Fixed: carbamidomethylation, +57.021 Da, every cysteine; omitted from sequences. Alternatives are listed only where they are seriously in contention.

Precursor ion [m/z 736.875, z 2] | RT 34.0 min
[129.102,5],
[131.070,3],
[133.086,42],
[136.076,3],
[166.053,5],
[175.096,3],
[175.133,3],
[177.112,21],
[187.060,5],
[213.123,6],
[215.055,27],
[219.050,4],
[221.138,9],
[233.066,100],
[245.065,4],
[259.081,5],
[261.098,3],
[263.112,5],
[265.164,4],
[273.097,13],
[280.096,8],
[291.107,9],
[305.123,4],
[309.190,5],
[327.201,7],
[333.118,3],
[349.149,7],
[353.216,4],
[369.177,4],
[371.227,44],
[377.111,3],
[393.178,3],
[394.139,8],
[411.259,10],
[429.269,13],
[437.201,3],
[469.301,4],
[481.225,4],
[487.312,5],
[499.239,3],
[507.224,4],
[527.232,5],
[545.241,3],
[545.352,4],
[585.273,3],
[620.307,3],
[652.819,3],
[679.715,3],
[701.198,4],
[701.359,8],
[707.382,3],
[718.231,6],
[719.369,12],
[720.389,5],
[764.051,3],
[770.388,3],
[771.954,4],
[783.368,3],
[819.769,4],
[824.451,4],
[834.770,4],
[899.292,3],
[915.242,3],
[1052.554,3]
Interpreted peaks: 166.053 (y1 +M[Oxidation]) | 280.096 (y2 +N) | 394.139 (y3 +N) | 507.224 (y4 +L) | 620.307 (y5 +L) | 377.111 (y3-NH3)
Candidate sequences:
1) AAPGVDLTQLLNNM[Oxidation] | 0.90
Mods: oxidation on M14; Elemental formula: C62H105N17O22S; Monoisotopic mass: 1471.7341 Da; Bonds covered: 5 of 13; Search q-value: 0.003; Taxon: Homo sapiens; Neutral mass: 1471.735 Da; Order taken from the database: A1-Q9

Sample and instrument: Derived from Homo sapiens. Conditions of this sample: strain: A375; material: melanoma cells; genotype: wild type; extract: MHC class I immunopeptides (mild acid elution); method: Orbitrap Astral, data dependent acquisition. No protease digestion was performed before the peptides were measured. Ions fragmented via HCD.